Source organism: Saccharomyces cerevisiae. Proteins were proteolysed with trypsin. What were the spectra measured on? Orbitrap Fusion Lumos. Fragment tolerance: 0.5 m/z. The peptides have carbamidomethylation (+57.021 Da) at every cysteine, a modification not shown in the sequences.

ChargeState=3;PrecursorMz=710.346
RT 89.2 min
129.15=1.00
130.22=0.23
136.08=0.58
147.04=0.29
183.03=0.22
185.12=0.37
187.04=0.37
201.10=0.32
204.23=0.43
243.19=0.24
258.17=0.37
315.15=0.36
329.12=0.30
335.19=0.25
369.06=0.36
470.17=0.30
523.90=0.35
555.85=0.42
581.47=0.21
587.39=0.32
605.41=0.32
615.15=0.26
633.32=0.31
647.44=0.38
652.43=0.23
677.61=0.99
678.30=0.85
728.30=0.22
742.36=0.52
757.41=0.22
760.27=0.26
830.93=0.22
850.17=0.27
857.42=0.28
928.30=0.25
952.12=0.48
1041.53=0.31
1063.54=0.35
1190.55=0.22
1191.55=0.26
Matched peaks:
147.04 y1 +K
204.23 y2 +G
615.15 b5
728.30 b6 +I
129.15 y1-H2O
1190.55 y11-H3PO4
652.43 y12-H3PO4 2+
830.93 y15-H3PO4 2+
952.12 y17-H3PO4 2+
850.17 b15-H3PO4 2+
677.61 p-H3PO4 3+
Proposed peptide: KLEEDILTESS[+79.9663]RLSDEGK - 55%; else KLEEDILTES[+79.9663]SRLSDEGK - 20%; else KLEEDILT[+79.9663]ESSRLSDEGK - 10%; else none of these - 15%
Protein match: Protein SGT1 (SGT1, Q08446); Protein's organism: Saccharomyces cerevisiae; Precursor neutral mass: 2128.016 Da